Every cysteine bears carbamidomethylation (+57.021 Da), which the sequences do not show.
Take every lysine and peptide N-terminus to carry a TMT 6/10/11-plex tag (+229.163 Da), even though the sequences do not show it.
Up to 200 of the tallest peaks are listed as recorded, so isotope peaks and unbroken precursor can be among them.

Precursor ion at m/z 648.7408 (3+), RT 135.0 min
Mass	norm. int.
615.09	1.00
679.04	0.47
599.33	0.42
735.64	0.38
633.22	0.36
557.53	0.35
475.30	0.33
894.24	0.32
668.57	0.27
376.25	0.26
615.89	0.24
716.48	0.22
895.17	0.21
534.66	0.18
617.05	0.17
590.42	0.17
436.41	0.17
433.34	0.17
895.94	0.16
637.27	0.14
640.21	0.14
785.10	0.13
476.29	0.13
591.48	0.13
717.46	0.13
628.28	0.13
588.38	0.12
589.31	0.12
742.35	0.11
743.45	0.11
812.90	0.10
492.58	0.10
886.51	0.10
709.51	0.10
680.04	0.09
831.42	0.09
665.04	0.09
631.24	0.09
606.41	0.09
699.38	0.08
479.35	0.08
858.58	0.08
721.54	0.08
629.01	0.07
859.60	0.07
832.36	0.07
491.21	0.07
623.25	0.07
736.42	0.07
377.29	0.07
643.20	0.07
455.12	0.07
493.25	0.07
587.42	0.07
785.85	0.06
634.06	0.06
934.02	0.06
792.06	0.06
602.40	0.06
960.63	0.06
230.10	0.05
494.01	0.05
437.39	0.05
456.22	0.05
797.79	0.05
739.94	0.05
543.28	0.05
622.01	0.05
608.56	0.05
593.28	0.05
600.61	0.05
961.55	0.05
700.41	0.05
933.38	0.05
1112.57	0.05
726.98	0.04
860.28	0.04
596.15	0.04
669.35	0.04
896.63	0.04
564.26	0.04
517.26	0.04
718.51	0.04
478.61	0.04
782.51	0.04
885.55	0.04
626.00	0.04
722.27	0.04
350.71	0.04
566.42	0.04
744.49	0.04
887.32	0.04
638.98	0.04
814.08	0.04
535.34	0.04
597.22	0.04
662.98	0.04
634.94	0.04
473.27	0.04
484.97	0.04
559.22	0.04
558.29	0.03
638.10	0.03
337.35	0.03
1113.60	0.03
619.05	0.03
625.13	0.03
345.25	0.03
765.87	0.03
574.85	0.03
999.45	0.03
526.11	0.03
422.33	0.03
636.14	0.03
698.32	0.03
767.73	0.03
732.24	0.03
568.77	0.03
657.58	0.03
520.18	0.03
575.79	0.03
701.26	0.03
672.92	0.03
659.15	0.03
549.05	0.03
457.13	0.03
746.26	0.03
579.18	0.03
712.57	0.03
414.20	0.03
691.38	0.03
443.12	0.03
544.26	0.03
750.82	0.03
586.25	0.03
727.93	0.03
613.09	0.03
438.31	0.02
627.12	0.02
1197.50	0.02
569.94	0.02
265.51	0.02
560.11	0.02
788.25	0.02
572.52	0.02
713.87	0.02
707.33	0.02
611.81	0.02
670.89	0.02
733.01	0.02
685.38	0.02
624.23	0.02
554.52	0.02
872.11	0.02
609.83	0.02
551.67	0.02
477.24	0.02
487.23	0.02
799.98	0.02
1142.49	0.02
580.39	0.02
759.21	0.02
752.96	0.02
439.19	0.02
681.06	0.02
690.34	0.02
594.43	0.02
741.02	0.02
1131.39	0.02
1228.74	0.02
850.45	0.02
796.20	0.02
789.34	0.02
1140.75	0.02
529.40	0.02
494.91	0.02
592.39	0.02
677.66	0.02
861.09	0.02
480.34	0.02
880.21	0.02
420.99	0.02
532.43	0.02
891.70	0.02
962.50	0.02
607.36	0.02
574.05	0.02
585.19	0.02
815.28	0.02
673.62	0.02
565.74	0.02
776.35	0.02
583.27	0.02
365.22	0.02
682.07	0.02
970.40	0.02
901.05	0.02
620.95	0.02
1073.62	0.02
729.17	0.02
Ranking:
  KLGNLEDQIVK (0.99)
Chemical formula: C79[13C]12H157N18[15N]3O24; Matched intensity: 30%; Backbone bonds with an ion: 8 of 10; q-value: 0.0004; From protein: Myosin, heavy chain 15 (Myh15, E9Q264); Residues: 204-214; Protein's organism: Mus musculus; Observed mass: 1943.201 Da
Annotated peaks:
| m/z | ion |
|---|---|
| 376.25 | y1 |
| 475.30 | y2 |
| 588.38 | y3 |
| 716.48 | y4 |
| 831.42 | y5 |
| 960.63 | y6 |
| 587.42 | b1 |
| 436.41 | b4++ |
| 557.53 | b6++ |
| 615.09 | b7++ |
| 679.04 | b8++ |
| 735.64 | b9++ |
| 785.10 | b10++ |
| 699.38 | y4-NH3 |
| 377.29 | y1 isotope |
| 476.29 | y2 isotope |
| 717.46 | y4 isotope |

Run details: Material from Mus musculus was analysed. Proteolysis: trypsin. The fragmentation method was CID, and the measurements were made on Orbitrap Fusion Lumos. Fragment tolerance: 0.5 m/z.